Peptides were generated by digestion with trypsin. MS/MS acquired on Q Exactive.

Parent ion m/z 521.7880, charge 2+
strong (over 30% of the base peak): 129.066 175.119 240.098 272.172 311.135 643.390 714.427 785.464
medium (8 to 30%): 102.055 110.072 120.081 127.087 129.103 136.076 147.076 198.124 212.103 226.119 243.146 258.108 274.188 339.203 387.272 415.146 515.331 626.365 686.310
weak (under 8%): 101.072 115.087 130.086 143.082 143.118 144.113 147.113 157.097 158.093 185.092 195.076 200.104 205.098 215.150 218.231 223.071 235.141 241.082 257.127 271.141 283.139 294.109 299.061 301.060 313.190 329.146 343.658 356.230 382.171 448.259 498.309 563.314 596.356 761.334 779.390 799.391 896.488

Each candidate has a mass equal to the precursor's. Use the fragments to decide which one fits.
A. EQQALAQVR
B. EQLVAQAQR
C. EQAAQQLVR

C: EQAAQQLVR. For the b and y ions, the match counts are 4 for A, 3 for B and 9 for C.

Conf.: 99%
Interpreted peaks:
y1+	175.119
y2+	274.188
y3+	387.272
y4+	515.331
y5+	643.390
y6+	714.427
y7+	785.464
b2+	258.108
b3+	329.146
y1-NH3+	158.093
y4-NH3+	498.309
y5-NH3+	626.365
y8-NH3+	896.488
b2-H2O+	240.098
b2-NH3+	241.082
b3-H2O+	311.135
b4-H2O+	382.171
a1+	102.055
int(AA-CO)	115.087
int(AA)	143.082
int(QA)	200.104
int(QQ)	257.127
int(QAA)	271.141
Q immonium	101.072